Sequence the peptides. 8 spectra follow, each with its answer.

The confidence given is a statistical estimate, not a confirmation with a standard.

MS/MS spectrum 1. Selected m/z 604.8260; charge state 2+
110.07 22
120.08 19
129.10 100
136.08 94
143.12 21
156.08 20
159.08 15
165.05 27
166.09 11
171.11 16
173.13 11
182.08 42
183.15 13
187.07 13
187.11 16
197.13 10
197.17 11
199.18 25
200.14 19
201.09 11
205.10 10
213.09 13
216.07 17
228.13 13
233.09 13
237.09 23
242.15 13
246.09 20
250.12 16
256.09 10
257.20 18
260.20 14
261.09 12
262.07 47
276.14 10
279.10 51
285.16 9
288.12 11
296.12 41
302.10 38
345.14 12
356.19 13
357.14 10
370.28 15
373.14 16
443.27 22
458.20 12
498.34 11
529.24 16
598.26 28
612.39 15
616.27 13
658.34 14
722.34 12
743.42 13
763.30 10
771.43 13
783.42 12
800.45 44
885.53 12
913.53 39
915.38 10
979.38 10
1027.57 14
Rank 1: KKLQNMGINY (99%)
Explained peaks:
m/z 136.08: imm. Y
m/z 182.08: y1
m/z 257.20: b2
m/z 279.10: y2-NH3
m/z 285.16: int GIN
m/z 296.12: y2
m/z 356.19: int LQN
m/z 370.28: b3
m/z 498.34: b4
m/z 612.39: b5
m/z 743.42: b6
m/z 783.42: b7-NH3
m/z 800.45: b7
m/z 885.53: a8
m/z 913.53: b8
m/z 1027.57: b9

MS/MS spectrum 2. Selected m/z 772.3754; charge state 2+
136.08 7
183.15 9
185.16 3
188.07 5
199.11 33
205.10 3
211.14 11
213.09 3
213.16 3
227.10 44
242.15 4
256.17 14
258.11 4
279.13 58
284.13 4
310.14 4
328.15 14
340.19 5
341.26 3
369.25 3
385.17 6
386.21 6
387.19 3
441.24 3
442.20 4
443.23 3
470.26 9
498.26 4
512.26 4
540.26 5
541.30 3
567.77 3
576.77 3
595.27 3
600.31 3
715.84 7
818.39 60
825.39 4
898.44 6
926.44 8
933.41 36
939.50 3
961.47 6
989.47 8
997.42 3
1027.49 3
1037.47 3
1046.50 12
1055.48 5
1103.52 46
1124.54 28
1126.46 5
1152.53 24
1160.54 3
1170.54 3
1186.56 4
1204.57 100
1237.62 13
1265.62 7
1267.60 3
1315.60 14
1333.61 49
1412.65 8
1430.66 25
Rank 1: IPETGIDGRYYPY (99%)
Explained peaks:
m/z 136.08: imm. Y
m/z 183.15: a2
m/z 199.11: int PE-CO
m/z 211.14: b2
m/z 227.10: int PE
m/z 279.13: y2
m/z 310.14: int PET-H2O
m/z 328.15: int PET
m/z 340.19: b3
m/z 385.17: int PETG
m/z 387.19: int TGID
m/z 441.24: b4
m/z 442.20: y3
m/z 470.26: a5
m/z 498.26: b5
m/z 540.26: int GRYY
m/z 715.84: y12++
m/z 818.39: y6
m/z 933.41: y7
m/z 939.50: b9
m/z 1046.50: y8
m/z 1103.52: y9
m/z 1186.56: y10-H2O
m/z 1204.57: y10
m/z 1237.62: a11
m/z 1265.62: b11
m/z 1315.60: y11-H2O
m/z 1333.61: y11
m/z 1412.65: y12-H2O
m/z 1430.66: y12

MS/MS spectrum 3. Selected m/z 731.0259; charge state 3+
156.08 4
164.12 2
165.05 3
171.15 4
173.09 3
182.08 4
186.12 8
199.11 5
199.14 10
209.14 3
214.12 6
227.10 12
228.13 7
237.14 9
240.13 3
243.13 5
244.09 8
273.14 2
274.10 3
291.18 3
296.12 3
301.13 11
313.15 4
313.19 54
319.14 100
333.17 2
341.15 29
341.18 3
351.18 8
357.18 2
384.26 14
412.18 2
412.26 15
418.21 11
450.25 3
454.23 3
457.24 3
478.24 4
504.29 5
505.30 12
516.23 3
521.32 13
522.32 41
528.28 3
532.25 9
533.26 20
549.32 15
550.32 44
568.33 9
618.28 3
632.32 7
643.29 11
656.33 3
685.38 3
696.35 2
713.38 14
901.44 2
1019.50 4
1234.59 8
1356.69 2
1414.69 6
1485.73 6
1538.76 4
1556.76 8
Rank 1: AEKQAQKQQTASDAAPENIY (90%)
Explained peaks:
m/z 173.09: a2
m/z 182.08: y1
m/z 457.24: b4
m/z 528.28: b5
m/z 618.28: y5-NH3
m/z 656.33: b6
m/z 1414.69: b13
m/z 1485.73: b14
m/z 1538.76: b15-H2O
m/z 1556.76: b15

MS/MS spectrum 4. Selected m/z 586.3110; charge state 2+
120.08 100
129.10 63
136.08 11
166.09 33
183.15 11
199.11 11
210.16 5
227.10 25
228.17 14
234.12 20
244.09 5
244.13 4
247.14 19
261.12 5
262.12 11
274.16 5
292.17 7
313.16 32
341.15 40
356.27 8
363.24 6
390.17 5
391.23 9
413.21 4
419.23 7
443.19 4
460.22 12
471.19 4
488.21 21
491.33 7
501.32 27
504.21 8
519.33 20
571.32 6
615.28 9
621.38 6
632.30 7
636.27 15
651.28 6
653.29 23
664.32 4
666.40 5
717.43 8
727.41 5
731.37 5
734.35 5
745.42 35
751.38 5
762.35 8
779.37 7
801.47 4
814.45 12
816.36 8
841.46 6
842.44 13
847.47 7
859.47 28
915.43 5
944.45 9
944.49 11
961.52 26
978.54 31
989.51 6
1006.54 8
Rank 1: KVKYPENFF (99%)
Explained peaks:
m/z 120.08: imm. F
m/z 136.08: imm. Y
m/z 166.09: y1
m/z 199.11: int PE-CO
m/z 210.16: b2-H2O
m/z 227.10: int PE
m/z 228.17: b2
m/z 234.12: int NF-CO
m/z 244.09: int EN
m/z 261.12: int YP
m/z 262.12: int NF
m/z 292.17: int KY
m/z 313.16: y2
m/z 341.15: int PEN
m/z 356.27: b3
m/z 390.17: int YPE
m/z 391.23: int VKY
m/z 488.21: int PENF
m/z 491.33: a4
m/z 501.32: b4-H2O
m/z 504.21: int YPEN
m/z 519.33: b4
m/z 636.27: y5-NH3
m/z 653.29: y5
m/z 717.43: a6
m/z 727.41: b6-H2O
m/z 745.42: b6
m/z 816.36: y6
m/z 841.46: b7-H2O
m/z 842.44: b7-NH3
m/z 859.47: b7
m/z 944.45: y7
m/z 978.54: a8
m/z 989.51: b8-NH3
m/z 1006.54: b8

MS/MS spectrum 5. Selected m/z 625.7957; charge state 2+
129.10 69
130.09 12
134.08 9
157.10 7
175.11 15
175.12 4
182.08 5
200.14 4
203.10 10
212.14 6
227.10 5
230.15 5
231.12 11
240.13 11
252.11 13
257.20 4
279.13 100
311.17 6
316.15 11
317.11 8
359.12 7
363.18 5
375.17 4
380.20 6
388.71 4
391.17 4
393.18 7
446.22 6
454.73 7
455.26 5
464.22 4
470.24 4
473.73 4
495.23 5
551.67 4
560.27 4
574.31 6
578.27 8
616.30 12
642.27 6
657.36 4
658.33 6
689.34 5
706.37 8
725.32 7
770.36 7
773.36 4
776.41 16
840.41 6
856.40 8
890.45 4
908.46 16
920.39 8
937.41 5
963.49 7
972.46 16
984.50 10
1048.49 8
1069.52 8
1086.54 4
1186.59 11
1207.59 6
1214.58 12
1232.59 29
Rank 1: TTKM[Oxidation]DKHNPY (99%)
Explained peaks:
m/z 175.11: a2
m/z 182.08: y1
m/z 203.10: b2
m/z 279.13: y2
m/z 375.17: y3-H2O
m/z 380.20: int KHN
m/z 391.17: int KM[Oxidation]D
m/z 393.18: y3
m/z 495.23: int DKHN
m/z 657.36: b6-CH4SO
m/z 658.33: y5
m/z 773.36: y6
m/z 840.41: b7-H2O
m/z 856.40: y7-CH4SO
m/z 908.46: b8-CH4SO
m/z 920.39: y7
m/z 972.46: b8
m/z 984.50: y8-CH4SO
m/z 1048.49: y8
m/z 1069.52: b9

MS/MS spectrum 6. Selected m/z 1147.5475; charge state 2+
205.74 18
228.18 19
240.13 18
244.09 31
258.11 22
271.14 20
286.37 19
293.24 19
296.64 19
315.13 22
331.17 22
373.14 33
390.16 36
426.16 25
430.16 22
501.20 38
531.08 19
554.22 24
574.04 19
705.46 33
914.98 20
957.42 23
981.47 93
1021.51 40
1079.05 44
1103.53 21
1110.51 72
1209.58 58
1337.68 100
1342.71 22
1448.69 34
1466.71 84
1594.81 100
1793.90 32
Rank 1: AADDQAQKEKVESRNELEAY (99%)
Explained peaks:
m/z 244.09: int DQ
m/z 258.11: b3
m/z 315.13: int DQA
m/z 373.14: b4
m/z 430.16: int ADDQ
m/z 501.20: b5
m/z 554.22: b6-H2O
m/z 957.42: b9
m/z 981.47: y8
m/z 1103.53: y19-NH3++
m/z 1110.51: y9
m/z 1209.58: y10
m/z 1337.68: y11
m/z 1466.71: y12
m/z 1594.81: y13
m/z 1793.90: y15

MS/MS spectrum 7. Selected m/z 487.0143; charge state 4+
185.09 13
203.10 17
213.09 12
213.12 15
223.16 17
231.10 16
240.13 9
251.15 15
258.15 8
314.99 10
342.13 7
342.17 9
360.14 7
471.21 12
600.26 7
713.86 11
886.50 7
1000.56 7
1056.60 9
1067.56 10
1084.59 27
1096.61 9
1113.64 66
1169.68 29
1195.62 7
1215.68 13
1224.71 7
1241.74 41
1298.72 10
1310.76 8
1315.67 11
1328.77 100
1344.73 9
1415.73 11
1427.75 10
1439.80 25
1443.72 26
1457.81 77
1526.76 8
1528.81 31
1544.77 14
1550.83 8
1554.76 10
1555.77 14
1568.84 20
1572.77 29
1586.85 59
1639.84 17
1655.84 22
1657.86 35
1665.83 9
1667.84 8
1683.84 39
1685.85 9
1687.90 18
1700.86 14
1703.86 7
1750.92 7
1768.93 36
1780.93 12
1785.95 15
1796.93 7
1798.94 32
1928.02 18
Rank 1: KETEESKARVEREQLL (99%)
Explained peaks:
m/z 203.10: int ET-CO
m/z 213.09: int ET-H2O
m/z 231.10: int ET
m/z 240.13: b2-H2O
m/z 258.15: b2
m/z 342.13: int ETE-H2O
m/z 342.17: b3-NH3
m/z 360.14: int ETE
m/z 471.21: b4-NH3
m/z 600.26: b5-NH3
m/z 886.50: y7
m/z 1096.61: y9-NH3
m/z 1113.64: y9
m/z 1224.71: y10-NH3
m/z 1241.74: y10
m/z 1310.76: y11-H2O
m/z 1328.77: y11
m/z 1439.80: y12-H2O
m/z 1457.81: y12
m/z 1555.77: b13-NH3
m/z 1568.84: y13-H2O
m/z 1586.85: y13
m/z 1683.84: b14-NH3
m/z 1687.90: y14
m/z 1700.86: b14
m/z 1796.93: b15-NH3
m/z 1798.94: y15-H2O

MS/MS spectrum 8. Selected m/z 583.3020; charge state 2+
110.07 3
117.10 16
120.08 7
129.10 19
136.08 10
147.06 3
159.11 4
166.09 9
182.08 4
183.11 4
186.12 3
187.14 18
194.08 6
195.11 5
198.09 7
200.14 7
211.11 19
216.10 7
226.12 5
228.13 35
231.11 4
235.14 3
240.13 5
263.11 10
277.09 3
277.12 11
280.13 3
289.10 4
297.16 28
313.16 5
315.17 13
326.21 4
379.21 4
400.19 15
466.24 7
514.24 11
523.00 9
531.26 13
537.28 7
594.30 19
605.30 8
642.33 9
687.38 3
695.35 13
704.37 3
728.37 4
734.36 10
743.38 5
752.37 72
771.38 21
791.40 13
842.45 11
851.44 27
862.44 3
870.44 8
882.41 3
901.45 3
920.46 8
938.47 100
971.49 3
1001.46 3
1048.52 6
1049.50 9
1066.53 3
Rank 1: VQSVGTGASGRF (99%)
Explained peaks:
m/z 120.08: imm. F
m/z 166.09: y1
m/z 198.09: int QS-H2O
m/z 200.14: a2
m/z 211.11: b2-NH3
m/z 216.10: int QS
m/z 228.13: b2
m/z 297.16: b3-H2O
m/z 315.17: b3
m/z 379.21: y3
m/z 466.24: y4
m/z 537.28: y5
m/z 594.30: y6
m/z 695.35: y7
m/z 734.36: y8-H2O
m/z 752.37: y8
m/z 851.44: y9
m/z 920.46: y10-H2O
m/z 938.47: y10
m/z 1048.52: y11-H2O
m/z 1049.50: y11-NH3
m/z 1066.53: y11

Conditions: The sample analysed here came from Caenorhabditis elegans. Proteins were cut into peptides with chymotrypsin.